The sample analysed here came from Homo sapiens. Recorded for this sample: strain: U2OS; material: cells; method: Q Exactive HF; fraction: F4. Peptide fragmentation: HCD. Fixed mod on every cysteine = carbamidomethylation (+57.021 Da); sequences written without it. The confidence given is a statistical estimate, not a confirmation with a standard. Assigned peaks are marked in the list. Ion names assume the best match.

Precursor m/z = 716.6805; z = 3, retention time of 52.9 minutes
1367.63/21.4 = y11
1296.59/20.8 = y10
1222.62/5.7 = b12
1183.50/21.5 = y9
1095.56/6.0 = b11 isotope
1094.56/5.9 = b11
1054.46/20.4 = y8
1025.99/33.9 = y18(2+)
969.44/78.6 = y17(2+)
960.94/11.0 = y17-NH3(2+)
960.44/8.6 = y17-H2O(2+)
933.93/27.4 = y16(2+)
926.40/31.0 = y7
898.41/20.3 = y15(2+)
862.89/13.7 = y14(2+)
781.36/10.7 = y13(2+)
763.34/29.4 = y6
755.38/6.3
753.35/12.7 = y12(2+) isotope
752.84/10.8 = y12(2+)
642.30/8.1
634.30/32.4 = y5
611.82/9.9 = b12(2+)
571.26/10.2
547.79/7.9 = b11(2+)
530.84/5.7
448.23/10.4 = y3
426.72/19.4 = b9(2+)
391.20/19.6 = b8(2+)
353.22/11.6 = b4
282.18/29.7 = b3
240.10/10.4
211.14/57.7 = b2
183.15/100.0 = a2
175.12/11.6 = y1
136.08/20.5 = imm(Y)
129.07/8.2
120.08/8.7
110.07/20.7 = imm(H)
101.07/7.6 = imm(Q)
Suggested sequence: PLAAAYGHALEQYEGESWR
Estimated confidence: secure, 99%
Modified residues: none
Theoretical neutral mass: 2147.0072 Da
Error: +5.8 ppm
From protein: Endoplasmic reticulum protein SC65 (P3H4, Q92791)
Position in protein: 35-53
Taxon: Homo sapiens
Measured neutral mass: 2147.020 Da
Order not shown by the fragments: G15-E16, S17-W18